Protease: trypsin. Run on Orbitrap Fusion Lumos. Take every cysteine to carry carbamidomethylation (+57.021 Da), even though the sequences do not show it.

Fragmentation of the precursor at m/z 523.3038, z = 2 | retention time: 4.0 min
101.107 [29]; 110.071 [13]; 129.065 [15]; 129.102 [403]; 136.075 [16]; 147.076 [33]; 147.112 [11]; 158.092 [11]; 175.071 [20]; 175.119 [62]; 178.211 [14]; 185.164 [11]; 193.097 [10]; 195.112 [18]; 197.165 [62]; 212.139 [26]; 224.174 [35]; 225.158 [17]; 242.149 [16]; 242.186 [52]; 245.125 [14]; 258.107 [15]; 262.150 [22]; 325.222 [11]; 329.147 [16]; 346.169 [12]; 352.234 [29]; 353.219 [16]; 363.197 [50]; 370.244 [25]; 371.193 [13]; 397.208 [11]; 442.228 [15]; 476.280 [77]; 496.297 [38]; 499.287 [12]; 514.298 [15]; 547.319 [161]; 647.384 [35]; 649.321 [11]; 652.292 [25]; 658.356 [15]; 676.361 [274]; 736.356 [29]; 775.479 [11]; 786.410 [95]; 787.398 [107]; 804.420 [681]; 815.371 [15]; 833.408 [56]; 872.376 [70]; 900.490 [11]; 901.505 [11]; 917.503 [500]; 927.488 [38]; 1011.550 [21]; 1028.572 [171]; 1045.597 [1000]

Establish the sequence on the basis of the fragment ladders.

The precursor sits at m/z 523.3038 with charge 2+, so the neutral mass is 1044.593 Da.

Reading from the C-terminal end, the y series starts at water plus a proton (19.018):
y1 175.119: +156.101 = R
y2 262.150: +87.031 = S
y3 363.197: +101.047 = T
y4 476.280: +113.083 = L/I
y5 547.319: +71.039 = A
y6 676.361: +129.042 = E
y7 804.420: +128.059 = Q
y8 917.503: +113.083 = L/I
Going from the last y ion to the whole peptide (MH+): 128.10 = K

b series (read from the N-terminus; start 1.007, a proton):
b2 242.186: +241.179 = maybe K + L/I; order not shown
b3 370.244: +128.058 = Q
b4 499.287: +129.043 = E

The matching sequence is KLQEALTSR, which has a calculated mass of 1044.593 Da. Caveat: nothing in these steps tells L from I.

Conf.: near certain
Marked peaks:
mz,ion
101.107,a1
158.092,y1-NH3
175.119,y1
224.174,b2-H2O
225.158,b2-NH3
242.149,internal-LQ
242.186,b2
245.125,y2-NH3
258.107,internal-QE
262.150,y2
329.147,internal-QEA
346.169,y3-NH3
352.234,b3-H2O
353.219,b3-NH3
363.197,y3
370.244,b3
371.193,internal-LQE
442.228,internal-LQEA
476.280,y4
499.287,b4
514.298,precursor-H2O 2+
547.319,y5
658.356,y6-H2O
676.361,y6
786.410,y7-H2O
787.398,y7-NH3
804.420,y7
917.503,y8
1045.597,precursor